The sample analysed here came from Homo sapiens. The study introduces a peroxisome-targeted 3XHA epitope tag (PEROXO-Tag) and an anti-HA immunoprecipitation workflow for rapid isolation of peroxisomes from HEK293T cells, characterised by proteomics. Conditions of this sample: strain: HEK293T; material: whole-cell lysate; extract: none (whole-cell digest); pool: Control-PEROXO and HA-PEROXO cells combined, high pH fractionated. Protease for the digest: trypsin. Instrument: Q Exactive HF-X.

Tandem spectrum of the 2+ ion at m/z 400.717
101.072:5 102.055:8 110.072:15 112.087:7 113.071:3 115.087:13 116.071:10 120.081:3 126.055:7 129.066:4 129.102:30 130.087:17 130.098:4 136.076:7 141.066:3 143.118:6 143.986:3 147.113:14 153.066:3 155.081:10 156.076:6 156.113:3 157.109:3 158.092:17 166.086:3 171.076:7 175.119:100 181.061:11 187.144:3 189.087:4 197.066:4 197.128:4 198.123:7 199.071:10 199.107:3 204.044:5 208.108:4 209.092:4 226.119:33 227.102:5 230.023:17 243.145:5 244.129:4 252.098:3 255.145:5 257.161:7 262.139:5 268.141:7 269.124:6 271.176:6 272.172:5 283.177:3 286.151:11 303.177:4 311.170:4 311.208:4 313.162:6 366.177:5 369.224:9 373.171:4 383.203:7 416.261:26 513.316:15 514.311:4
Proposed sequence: ESAPGALR
Conf.: 90%
Lower-ranked matches: none in contention
Modified residues: none
Theoretical neutral mass: 799.4188 Da
Backbone bonds with an ion: 3 of 7
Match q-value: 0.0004
Precursor neutral mass: 799.419 Da
Interpreted peaks:
mz,ion
102.055,a1
112.087,Imm-R-NH3
157.109,y1-H2O
158.092,y1-NH3
175.119,y1
189.087,a2
199.071,b2-H2O
226.119,APG internal
257.161,y5++
271.176,y2-NH3
416.261,y4
513.316,y5